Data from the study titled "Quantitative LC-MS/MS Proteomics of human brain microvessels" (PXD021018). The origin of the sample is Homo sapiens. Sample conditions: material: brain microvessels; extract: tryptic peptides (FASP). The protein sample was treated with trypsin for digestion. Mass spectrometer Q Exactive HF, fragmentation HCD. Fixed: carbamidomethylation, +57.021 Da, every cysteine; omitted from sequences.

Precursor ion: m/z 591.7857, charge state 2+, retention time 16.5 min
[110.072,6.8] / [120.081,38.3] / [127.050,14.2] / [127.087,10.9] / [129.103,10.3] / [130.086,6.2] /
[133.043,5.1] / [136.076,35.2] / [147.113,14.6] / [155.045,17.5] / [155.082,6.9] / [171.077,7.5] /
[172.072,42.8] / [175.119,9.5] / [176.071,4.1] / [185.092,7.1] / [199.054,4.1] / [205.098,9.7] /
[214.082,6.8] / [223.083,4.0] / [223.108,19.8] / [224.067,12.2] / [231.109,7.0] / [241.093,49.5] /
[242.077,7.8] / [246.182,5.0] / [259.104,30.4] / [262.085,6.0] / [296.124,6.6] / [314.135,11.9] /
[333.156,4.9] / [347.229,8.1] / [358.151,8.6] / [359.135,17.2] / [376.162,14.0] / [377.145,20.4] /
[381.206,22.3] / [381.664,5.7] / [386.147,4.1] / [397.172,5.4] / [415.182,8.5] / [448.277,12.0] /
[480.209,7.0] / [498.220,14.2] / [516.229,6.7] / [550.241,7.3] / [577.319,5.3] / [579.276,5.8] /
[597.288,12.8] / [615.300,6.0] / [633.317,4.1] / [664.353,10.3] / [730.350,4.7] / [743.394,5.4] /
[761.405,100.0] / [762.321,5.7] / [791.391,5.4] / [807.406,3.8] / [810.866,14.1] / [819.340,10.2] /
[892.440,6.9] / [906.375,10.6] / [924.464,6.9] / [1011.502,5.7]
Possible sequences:
#1 GNSYPSETTVK: high, 99%
Modifications: none; Calculated mass: 1181.5564 Da; Precursor mass error: +0.4 ppm; Share of listed intensity explained: 56%; Protein: Laminin subunit gamma-1 (LAMC1, P11047); Protein positions: 612-622; Observed mass: 1181.557 Da
Annotated peaks:
y1	147.11
y2	246.18
y3	347.23
y4	448.28
y5	577.32
y6	664.35
y7	761.41
y7++	381.21
y8	924.46
y9	1011.50
b2	172.07
b3	259.10
y1-H2O	129.10
y1-NH3	130.09
y7-H2O	743.39
b2-NH3	155.05
b3-H2O	241.09
b3-NH3	242.08
a3	231.11
int PS	185.09
int PSE-H2O	296.12
int PSE	314.14
int PSET	415.18
int PSETT	516.23
int PSETTV	615.30
immonium Y	136.08